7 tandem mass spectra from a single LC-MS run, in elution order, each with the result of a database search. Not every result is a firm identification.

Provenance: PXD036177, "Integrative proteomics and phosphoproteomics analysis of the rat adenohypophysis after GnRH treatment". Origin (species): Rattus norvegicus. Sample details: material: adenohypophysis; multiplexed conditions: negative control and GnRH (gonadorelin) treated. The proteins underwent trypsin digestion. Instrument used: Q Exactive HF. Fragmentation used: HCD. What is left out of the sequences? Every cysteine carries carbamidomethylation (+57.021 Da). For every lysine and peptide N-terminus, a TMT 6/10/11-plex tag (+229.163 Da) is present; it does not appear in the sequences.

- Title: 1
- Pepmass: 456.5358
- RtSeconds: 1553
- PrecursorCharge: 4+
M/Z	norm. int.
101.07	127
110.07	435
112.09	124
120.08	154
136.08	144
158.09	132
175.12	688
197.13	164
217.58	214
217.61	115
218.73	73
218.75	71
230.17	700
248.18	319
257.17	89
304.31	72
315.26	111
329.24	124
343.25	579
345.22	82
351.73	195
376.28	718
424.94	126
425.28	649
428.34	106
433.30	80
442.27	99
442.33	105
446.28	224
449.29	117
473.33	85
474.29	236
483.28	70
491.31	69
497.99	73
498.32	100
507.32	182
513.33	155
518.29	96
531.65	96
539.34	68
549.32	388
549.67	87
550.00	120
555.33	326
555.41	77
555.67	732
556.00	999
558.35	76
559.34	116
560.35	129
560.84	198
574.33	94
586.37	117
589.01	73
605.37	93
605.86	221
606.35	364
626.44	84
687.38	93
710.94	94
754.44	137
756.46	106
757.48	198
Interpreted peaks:
175.12: y1
549.32: y4
560.84: y7^2
351.73: b2^2
425.28: b5^3
710.94: b6^2
474.29: b6^3
507.32: b7^3
550.00: b8^3
158.09: y1-17
101.07: imm Q
112.09: imm R-17
120.08: imm F
230.17: tag ion
Top hit: KDKVDFVQR selected as M+1, very likely, 90%
Share of listed intensity explained: 30%

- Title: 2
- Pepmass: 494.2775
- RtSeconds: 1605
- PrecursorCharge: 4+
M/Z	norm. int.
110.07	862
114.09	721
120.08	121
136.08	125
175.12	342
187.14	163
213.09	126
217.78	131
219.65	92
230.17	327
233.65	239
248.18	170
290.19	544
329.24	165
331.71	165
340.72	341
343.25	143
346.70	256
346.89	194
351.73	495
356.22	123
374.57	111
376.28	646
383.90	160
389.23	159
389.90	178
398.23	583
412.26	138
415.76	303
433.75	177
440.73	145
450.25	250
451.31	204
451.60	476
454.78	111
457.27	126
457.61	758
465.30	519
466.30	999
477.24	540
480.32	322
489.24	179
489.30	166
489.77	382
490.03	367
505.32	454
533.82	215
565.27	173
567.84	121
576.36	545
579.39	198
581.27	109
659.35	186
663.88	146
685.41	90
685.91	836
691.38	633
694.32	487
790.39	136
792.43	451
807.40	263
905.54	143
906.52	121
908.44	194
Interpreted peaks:
175.12: y1
450.25: y3
565.27: y4
694.32: y5
807.40: y6
908.44: y7
351.73: b2^2
415.76: b3^2
465.30: b4^2
533.82: b5^2
356.22: b5^3
389.90: b6^3
790.39: y6-17
489.77: parent-18^4
490.03: parent-17^4
110.07: imm H
120.08: imm F
230.17: tag ion
Top hit: KN[Deamidated]QVHTLEDFQR, near certain, 98%
Share of listed intensity explained: 30%

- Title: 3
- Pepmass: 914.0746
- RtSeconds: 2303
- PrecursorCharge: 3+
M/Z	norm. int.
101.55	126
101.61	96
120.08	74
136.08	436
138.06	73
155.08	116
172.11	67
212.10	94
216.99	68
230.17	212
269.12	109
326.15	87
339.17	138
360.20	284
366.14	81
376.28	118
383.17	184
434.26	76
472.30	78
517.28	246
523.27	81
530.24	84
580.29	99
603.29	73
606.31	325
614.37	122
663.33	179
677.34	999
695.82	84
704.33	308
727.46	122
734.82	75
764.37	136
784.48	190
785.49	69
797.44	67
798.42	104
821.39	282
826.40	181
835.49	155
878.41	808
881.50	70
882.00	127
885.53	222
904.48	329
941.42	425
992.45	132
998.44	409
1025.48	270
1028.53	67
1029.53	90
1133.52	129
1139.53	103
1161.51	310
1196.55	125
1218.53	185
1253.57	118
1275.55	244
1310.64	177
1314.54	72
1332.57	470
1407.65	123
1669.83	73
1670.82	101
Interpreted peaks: -
Top hit: no peptide assigned

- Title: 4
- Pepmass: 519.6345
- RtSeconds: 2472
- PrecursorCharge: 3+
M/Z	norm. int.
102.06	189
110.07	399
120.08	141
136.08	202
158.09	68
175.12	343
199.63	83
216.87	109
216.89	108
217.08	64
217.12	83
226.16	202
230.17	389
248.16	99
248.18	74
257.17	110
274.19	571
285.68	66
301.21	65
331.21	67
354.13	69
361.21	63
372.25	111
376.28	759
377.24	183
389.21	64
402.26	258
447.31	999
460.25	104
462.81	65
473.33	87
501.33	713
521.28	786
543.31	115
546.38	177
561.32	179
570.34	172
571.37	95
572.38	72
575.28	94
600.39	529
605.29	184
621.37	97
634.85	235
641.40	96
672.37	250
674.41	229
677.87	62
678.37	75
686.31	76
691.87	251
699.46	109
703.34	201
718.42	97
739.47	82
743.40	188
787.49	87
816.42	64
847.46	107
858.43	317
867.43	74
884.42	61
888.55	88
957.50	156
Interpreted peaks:
175.12: y1
274.19: y2
389.21: y3
605.29: y5
858.43: y8
957.50: y9
402.26: b2
501.33: b3
600.39: b4
699.46: b5
158.09: y1-17
473.33: a3
230.17: tag ion
Top hit: TAVVVGT[Dehydrated]ITDDVR, very likely, 85%
Share of listed intensity explained: 31%

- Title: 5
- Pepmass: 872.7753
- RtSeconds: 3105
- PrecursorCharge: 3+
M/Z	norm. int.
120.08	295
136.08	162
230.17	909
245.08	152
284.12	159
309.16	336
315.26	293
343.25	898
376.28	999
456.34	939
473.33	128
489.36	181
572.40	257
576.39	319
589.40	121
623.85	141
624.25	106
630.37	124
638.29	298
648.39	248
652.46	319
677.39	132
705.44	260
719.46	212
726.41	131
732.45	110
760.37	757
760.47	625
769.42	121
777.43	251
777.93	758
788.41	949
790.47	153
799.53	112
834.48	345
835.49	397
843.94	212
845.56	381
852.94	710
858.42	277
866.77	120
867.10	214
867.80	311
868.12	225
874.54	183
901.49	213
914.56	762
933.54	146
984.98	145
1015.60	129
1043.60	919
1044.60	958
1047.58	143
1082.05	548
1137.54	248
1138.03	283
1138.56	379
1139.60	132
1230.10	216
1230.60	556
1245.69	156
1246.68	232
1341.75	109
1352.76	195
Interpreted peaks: -
Top hit: unidentified

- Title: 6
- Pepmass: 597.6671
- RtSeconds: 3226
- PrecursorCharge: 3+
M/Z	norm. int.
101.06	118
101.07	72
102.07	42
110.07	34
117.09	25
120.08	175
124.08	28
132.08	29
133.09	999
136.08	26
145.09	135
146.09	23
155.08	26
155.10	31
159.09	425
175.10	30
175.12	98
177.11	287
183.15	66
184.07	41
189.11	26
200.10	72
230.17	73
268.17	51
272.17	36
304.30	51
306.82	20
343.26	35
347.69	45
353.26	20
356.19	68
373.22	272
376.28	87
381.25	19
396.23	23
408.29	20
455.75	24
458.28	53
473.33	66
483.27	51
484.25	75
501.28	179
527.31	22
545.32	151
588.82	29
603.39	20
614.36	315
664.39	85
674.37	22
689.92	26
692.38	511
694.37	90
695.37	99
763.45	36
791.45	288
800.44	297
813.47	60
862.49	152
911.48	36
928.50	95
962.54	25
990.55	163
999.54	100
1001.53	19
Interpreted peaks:
175.12: y1
373.22: y3
501.28: y4
614.36: y5
800.44: y6
928.50: y7
999.54: y8
343.26: b1
458.28: b2
545.32: b3
692.38: b4
791.45: b5
862.49: b6
990.55: b7
356.19: y3-17
483.27: y4-18
484.25: y4-17
911.48: y7-17
455.75: y7-18^2
527.31: b3-18
674.37: b4-18
664.39: a4
200.10: AQ internal
101.07: imm Q
120.08: imm F
159.09: imm W
230.17: tag ion
Top hit: LDSFVAQWLQPTR selected as M+1, near certain, 99%
Share of listed intensity explained: 58%

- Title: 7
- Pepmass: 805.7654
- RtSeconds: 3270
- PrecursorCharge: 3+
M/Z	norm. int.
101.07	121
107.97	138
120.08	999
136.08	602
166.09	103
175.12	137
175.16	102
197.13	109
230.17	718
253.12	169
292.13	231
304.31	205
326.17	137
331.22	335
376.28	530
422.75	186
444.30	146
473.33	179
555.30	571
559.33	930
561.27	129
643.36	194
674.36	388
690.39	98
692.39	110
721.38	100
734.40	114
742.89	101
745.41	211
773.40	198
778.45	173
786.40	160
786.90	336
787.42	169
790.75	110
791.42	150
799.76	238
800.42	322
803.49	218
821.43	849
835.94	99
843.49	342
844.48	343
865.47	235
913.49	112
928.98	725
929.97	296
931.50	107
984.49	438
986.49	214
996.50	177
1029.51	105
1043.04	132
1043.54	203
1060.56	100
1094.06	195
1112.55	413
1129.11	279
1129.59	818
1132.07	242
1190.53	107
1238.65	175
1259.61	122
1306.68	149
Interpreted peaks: -
Top hit: none found